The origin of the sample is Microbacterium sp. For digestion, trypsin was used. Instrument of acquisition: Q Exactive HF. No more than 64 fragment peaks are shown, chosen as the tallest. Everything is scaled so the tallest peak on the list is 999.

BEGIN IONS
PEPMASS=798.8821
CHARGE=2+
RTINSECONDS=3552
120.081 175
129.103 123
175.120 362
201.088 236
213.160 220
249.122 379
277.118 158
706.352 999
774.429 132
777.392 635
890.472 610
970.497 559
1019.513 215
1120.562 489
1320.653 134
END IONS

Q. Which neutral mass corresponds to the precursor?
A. 1595.750 Da [(m/z − 1.00728) × 2].

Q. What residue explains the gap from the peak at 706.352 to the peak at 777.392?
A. For a gap of 71.040, the match is alanine (A), with residue mass 71.037.

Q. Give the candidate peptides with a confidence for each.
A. EFAETELAPYAAER
Confidence: 99%

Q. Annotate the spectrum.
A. immonium F at 120.081, y1+ at 175.120, internal AE at 201.088, a2+ at 249.122, b2+ at 277.118, y6+ at 706.352, y7+ at 777.392, y8+ at 890.472, y9+ at 1019.513, y10+ at 1120.562, y12+ at 1320.653

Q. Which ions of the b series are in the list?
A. b2.

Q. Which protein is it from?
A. Acyl-CoA dehydrogenase family protein (PWF71_15120, A0AAJ6AML4, Microbacterium maritypicum), residues 22 to 35; the same sequence is also encoded elsewhere (other genes: 3).

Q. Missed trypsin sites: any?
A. None present.